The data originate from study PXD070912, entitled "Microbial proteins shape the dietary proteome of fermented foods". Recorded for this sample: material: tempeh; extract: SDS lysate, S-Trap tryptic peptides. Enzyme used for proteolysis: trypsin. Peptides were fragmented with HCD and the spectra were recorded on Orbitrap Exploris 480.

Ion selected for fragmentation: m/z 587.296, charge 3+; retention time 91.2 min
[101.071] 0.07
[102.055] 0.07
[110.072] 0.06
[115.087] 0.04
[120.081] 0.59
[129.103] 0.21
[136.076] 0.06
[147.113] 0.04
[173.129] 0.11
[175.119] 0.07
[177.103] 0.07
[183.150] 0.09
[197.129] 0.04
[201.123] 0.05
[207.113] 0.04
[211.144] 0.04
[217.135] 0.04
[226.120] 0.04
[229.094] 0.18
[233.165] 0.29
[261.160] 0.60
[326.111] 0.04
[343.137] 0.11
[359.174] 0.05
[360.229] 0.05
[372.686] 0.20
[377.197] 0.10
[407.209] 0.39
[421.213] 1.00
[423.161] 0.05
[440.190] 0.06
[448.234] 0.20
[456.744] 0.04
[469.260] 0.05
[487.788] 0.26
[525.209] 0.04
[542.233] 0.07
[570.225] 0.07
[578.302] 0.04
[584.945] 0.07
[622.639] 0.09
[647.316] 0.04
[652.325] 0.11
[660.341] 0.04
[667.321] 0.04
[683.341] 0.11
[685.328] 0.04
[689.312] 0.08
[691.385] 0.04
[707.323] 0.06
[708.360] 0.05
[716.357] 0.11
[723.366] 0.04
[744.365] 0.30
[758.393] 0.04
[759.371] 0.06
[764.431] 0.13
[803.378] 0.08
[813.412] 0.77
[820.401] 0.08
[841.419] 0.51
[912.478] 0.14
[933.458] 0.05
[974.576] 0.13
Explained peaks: y7 2+ 421.213 | immonium F 120.081 | y7 841.419 | y6 744.365 | y6 2+ 372.686 | b2 229.094 | b7 820.401 | b6-H2O 689.312 | b7-NH3 803.378 | immonium Q 101.071 | y1 175.119 | immonium E 102.055 | b5-H2O 542.233 | b6 707.323 | FLV internal 360.229 | NPF internal 359.174 | PFSFLV internal 691.385 | y5 647.316
Match: NNPFSFLVPPQESQR
Confidence: almost certain
PTMs: none; Share of listed intensity explained: 40%; Cleavage: one end was not made by the enzyme; Stretches of unproven order: P3-F6, Q11-Q14